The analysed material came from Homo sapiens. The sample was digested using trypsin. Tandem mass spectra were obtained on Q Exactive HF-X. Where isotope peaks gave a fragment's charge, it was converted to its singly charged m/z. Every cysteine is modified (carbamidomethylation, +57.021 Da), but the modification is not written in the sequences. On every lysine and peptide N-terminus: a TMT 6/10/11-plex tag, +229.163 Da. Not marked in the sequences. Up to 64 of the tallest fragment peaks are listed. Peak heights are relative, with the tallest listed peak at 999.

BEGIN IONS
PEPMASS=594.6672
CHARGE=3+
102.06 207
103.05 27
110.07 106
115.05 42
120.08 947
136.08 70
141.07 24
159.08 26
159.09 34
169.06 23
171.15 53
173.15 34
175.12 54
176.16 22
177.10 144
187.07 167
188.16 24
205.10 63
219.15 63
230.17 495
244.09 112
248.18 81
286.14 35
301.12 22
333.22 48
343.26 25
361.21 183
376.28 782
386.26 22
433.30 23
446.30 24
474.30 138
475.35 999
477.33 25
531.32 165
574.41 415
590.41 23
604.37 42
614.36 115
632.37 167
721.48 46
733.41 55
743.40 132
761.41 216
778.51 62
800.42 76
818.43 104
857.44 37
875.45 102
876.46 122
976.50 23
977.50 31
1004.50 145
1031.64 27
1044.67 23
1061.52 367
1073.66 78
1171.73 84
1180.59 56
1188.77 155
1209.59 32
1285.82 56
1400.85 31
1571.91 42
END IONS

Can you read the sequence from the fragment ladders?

In neutral form, the 3+ precursor at m/z 594.6672 has a mass of 1780.980 Da.

Reading from the C-terminal end, the y series starts at water plus a proton (19.018):
y1 376.28: +357.26 = K(+229.16)
y2 475.35: +99.07 = V
y3 574.41: +99.06 = V
y4 721.48: +147.07 = F
y5 778.51: +57.03 = G
MH+ - last y ion: 1003.48 = an open gap

From the N-terminus, the b series, with one proton (1.007) as its origin:
b1 361.21: +360.20 = M with the terminal +229.16
b2 474.30: +113.09 = L/I
b3 531.32: +57.02 = G
b4 632.37: +101.05 = T
b5 761.41: +129.04 = E
b6 818.43: +57.02 = G
b7 875.45: +57.02 = G
b8 1004.50: +129.05 = E
b9 1061.52: +57.02 = G

Result: MLGTEGGEGFVVK, 1780.980 Da (calculated). The ladders do not distinguish L from I.

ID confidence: firm
Peak assignments: y1 376.28; y2 475.35; y3 574.41; y4 721.48; y5 778.51; b1 361.21; b2 474.30; b3 531.32; b4 632.37; b5 761.41; b6 818.43; b7 875.45; b8 1004.50; b9 1061.52; b4-H2O 614.36; b5-H2O 743.40; b6-H2O 800.42; b7-H2O 857.44; a1 333.22; a2 446.30; a4 604.37; a5 733.41; a8 976.50; int(GG) 115.05; int(GT-H2O) 141.07; int(GT) 159.08; int(EG-H2O) 169.06; int(GF-CO) 177.10; int(EG) 187.07; int(GF) 205.10; int(EGG) 244.09; int(GGEG) 301.12; E immonium 102.06; F immonium 120.08; intact tag 230.17